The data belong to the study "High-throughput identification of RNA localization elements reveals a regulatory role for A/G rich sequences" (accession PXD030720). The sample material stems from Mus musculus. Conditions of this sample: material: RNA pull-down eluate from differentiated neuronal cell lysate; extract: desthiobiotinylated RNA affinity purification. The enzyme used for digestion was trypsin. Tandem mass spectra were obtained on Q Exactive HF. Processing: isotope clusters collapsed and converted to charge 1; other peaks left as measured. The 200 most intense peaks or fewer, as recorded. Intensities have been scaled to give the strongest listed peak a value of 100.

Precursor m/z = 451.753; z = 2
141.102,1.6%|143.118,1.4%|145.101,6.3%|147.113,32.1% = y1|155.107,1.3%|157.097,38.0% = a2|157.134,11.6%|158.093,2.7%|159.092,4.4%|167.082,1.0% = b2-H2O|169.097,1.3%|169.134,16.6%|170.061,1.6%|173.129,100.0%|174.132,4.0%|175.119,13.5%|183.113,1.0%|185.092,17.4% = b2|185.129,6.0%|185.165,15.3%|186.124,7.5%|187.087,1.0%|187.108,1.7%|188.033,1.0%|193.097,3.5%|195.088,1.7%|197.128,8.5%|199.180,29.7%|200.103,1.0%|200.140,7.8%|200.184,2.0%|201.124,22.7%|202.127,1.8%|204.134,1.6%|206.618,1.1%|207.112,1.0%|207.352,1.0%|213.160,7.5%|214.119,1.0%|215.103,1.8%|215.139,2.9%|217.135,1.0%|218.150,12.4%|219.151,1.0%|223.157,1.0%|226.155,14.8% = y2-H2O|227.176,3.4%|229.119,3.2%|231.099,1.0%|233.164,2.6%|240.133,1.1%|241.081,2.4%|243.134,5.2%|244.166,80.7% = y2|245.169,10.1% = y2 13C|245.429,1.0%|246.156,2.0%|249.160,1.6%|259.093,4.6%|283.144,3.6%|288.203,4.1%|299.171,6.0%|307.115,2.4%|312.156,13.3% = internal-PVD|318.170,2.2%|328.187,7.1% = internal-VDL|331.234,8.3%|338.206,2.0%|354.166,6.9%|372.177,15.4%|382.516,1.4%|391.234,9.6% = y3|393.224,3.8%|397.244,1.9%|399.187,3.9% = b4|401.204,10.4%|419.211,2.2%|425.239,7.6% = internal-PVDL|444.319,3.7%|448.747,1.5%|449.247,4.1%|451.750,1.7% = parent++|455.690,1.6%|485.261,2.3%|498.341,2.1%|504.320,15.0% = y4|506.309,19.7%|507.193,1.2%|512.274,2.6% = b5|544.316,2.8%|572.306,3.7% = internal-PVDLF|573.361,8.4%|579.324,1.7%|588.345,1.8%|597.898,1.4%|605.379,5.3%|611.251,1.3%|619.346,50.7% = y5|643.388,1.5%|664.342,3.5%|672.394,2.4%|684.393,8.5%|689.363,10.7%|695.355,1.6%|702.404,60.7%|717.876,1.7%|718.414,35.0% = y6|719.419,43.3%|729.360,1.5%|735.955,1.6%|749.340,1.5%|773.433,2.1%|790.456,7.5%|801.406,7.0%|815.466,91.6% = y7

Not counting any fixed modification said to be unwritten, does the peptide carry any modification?
Modifications to report: none.

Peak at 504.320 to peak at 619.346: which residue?
The gap equals 115.026 and corresponds to aspartate (D), which has a residue mass of 115.027.

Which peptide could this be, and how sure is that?
SPVDLFPK
Assignment confidence: secure, 99%
Next best: none

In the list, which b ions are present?
b2, b4 and b5.

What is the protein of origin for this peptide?
tRNA methyltransferase 10 homolog C (Trmt10c, Q3UFY8), residues 272 to 279.

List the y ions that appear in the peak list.
y1, y2, y3, y4, y5, y6 and y7.

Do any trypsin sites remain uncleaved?
No missed cleavages.